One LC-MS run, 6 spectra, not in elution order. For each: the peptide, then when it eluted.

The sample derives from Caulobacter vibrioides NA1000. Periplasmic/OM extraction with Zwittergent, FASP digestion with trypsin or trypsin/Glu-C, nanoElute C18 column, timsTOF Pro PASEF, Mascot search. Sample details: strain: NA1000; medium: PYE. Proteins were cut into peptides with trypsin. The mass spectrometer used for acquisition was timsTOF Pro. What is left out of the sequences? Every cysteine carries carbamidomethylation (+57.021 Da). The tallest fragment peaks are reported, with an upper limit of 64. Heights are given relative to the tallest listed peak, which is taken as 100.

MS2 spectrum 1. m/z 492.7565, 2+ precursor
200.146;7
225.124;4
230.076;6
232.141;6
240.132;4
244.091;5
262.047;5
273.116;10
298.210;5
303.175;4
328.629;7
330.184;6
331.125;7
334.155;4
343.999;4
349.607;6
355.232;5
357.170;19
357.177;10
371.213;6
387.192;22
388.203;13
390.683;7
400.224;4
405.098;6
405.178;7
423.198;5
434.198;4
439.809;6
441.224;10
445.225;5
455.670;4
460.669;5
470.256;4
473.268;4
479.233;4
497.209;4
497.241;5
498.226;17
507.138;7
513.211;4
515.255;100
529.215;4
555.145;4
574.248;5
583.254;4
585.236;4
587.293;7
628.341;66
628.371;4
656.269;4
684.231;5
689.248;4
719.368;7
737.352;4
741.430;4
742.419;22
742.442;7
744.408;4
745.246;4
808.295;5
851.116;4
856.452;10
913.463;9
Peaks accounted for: 387.192 is y3 +PDR, 515.255 is y4 +Q, 628.341 is y5 +I, 741.430 is y6 +L, 371.213 is y6^2, 856.452 is y7 +D, 913.463 is y8 +G, 244.091 is b3 +AGD, 357.177 is b4 +L, 470.256 is b5 +I, 273.116 is y2-NH3, 497.241 is y4-H2O, 498.226 is y4-NH3, 355.232 is internal LIQ
Leading candidate: AGDLIQPDR 99%
Elution time: 21.7 minutes

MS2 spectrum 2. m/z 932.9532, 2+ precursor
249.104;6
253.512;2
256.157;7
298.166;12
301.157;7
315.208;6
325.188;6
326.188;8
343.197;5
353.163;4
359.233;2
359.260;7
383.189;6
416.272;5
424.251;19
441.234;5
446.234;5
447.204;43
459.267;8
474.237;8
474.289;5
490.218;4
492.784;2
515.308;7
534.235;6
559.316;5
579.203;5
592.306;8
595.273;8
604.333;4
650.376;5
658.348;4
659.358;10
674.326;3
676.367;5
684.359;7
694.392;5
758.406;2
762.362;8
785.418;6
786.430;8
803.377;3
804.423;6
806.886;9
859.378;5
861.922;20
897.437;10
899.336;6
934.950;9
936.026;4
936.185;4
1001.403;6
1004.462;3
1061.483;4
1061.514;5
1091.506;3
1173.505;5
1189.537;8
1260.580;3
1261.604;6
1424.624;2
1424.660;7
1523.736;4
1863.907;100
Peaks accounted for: 359.260 is y3 +VIK, 474.289 is y4 +D, 1004.462 is y8, 1061.483 is y9 +G, 1189.537 is y10 +Q, 595.273 is y10^2, 1260.580 is y11 +A, 861.922 is y15^2, 897.437 is y16^2 +A, 343.197 is b4, 676.367 is b7 +VYA, 804.423 is b8 +Q, 1091.506 is b11 +GDD, 803.377 is b15^2, 325.188 is b4-H2O, 424.251 is b5-H2O, 658.348 is b7-H2O, 786.430 is b8-H2O
Leading candidate: AAISVYAQGDDYHDVIK 99%
Elution time: 29.7 minutes

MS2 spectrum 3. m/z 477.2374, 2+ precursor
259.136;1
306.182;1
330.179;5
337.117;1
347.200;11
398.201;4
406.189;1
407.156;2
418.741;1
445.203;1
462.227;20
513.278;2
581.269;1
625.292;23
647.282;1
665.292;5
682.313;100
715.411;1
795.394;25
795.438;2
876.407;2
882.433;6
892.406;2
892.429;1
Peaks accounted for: 347.200 is y3 +ATR, 462.227 is y4 +D, 625.292 is y5 +Y, 682.313 is y6 +G, 795.394 is y7 +L, 398.201 is y7^2, 882.433 is y8 +S, 259.136 is y2-NH3, 330.179 is y3-NH3, 445.203 is y4-NH3, 665.292 is y6-NH3, 407.156 is internal GYDA
Leading candidate: ASLGYDATR 99%
Elution time: 19.2 minutes

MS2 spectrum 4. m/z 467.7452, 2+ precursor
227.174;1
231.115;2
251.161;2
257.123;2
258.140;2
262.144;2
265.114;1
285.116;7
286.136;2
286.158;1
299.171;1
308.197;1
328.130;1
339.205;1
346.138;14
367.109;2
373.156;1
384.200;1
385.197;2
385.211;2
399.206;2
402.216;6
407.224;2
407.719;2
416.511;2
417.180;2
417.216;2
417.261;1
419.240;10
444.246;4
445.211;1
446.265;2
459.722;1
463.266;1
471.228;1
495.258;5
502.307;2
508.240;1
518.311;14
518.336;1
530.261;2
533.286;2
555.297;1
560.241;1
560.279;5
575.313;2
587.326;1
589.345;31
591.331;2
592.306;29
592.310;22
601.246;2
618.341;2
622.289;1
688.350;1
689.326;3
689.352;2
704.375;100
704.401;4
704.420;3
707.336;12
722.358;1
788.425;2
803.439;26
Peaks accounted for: 419.240 is y3 +MIR, 518.311 is y4 +V, 589.345 is y5 +A, 704.375 is y6 +D, 803.439 is y7 +V, 231.115 is b2 +MV, 346.138 is b3 +D, 417.180 is b4 +A, 402.216 is y3-NH3, 328.130 is b3-H2O, 286.136 is internal VDA
Leading candidate: MVDAVMIR 99%
Elution time: 29.6 minutes

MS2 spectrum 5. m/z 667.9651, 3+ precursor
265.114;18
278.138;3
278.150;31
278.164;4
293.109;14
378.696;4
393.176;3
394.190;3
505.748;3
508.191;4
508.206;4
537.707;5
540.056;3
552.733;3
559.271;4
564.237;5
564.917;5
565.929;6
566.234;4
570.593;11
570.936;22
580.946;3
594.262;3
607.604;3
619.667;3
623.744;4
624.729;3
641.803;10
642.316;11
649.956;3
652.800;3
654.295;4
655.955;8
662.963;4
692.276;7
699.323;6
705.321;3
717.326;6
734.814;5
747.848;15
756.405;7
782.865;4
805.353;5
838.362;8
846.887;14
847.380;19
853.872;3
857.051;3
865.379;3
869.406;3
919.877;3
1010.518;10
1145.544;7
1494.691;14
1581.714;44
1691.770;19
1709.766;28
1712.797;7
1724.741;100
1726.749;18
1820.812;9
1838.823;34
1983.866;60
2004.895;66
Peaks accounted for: 278.150 is y2 +MK, 393.176 is y3 +D, 756.405 is y6 +HLI, 1145.544 is y9 +HHD, 641.803 is y10^2 +H, 699.323 is y11^2 +D, 1494.691 is y12 +P, 747.848 is y12^2, 1581.714 is y13 +S, 1709.766 is y14 +Q, 570.593 is y14^3, 1838.823 is y15 +E, 293.109 is b2 +YE, 508.206 is b4 +QS, 566.234 is b9^2, 623.744 is b10^2 +D, 692.276 is b11^2 +H, 805.353 is b13^2 +LI, 1724.741 is b14 +D, 782.865 is y13-NH3^2, 1691.770 is y14-H2O, 846.887 is y14-NH3^2, 1820.812 is y15-H2O, 853.872 is b14-H2O^2, 919.877 is b15-NH3^2, 265.114 is a2
Leading candidate: YEQSPDHHHDHLIDMK 99%
Elution time: 18.1 minutes

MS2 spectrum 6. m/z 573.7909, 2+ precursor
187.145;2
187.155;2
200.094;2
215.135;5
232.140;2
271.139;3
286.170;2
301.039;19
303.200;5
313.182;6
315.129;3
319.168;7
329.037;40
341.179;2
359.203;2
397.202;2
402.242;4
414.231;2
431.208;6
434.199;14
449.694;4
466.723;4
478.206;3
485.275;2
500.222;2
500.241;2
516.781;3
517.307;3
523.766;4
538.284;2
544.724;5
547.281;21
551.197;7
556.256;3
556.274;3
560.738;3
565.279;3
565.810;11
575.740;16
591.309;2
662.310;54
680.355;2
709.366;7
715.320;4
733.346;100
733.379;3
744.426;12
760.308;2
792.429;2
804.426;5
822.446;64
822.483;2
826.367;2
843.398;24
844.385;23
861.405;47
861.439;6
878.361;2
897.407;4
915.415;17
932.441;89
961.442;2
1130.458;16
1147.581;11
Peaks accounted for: 232.140 is y2 +GR, 319.168 is y3 +S, 434.199 is y4 +D, 547.281 is y5 +L, 662.310 is y6 +D, 733.346 is y7 +A, 861.405 is y8 +Q, 431.208 is y8^2, 932.441 is y9 +A, 466.723 is y9^2, 215.135 is b2 +TL, 414.231 is b4 +AQ, 485.275 is b5 +A, 843.398 is y8-H2O, 844.385 is y8-NH3, 915.415 is y9-NH3, 397.202 is b4-NH3, 187.145 is a2, 565.279 is prec-NH3^2, 271.139 is internal AQA, 315.129 is internal QAD
Leading candidate: TLAQADLDSGR 99%
Elution time: 21.2 minutes